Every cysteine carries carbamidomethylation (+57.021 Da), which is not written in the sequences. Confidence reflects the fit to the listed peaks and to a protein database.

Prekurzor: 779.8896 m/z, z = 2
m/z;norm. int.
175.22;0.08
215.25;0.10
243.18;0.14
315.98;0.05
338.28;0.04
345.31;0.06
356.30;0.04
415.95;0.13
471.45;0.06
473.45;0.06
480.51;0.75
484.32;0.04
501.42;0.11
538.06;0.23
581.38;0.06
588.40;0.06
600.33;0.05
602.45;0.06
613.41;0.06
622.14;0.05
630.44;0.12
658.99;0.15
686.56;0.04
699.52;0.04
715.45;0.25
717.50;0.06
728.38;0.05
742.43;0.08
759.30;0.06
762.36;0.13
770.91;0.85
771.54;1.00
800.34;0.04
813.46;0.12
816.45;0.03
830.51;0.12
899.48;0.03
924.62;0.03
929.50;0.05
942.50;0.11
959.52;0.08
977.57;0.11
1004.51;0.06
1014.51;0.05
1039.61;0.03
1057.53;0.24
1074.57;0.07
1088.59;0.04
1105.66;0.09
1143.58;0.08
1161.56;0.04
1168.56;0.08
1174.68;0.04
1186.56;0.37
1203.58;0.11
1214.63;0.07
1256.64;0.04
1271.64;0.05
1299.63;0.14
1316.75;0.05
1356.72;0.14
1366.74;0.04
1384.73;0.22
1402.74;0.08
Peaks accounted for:
- 175.22: y1 +R
- 345.31: y3 +GI
- 501.42: y4 +R
- 630.44: y5 +E
- 830.51: y7 +AE
- 415.95: y7^2
- 959.52: y8 +E
- 480.51: y8^2
- 1074.57: y9 +D
- 538.06: y9^2
- 1203.58: y10 +E
- 602.45: y10^2
- 1316.75: y11 +I
- 658.99: y11^2
- 715.45: y12^2 +L
- 243.18: b2 +EL
- 356.30: b3 +I
- 600.33: b5 +ED
- 800.34: b7 +EA
- 929.50: b8 +E
- 1214.63: b10 +ER
- 1271.64: b11 +G
- 1384.73: b12 +I
- 484.32: y4-17
- 613.41: y5-17
- 742.43: y6-17
- 813.46: y7-17
- 942.50: y8-17
- 1057.53: y9-17
- 1299.63: y11-17
- 338.28: b3-18
- 1366.74: b12-18
- 215.25: a2
- 1356.72: a12
- 1186.56: y10-17 or a10
- 770.91: precursor-18^2
Best hit: ELIEDEAEERGIR (almost certain, 99%)
Modified residues: none; Formula: C64H107N19O26; Calculated monoisotopic mass: 1557.7635 Da; Precursor mass error: +0.8 ppm; Explained intensity: 68%; Bond coverage: 12 of 12; Observed mass: 1557.765 Da

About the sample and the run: Cell pellet bead-beaten in RIPA buffer; proteins separated on 3-8% Tris-acetate gel, silver-stained, sliced by size range, reduced, alkylated, trypsin-digested in gel; nanoLC-MS/MS on Orbitrap Fusion Lumos. The proteins had been digested by trypsin. Instrument for these spectra: Orbitrap Fusion Lumos. The fragment scans are low resolution (about ±0.5 m/z).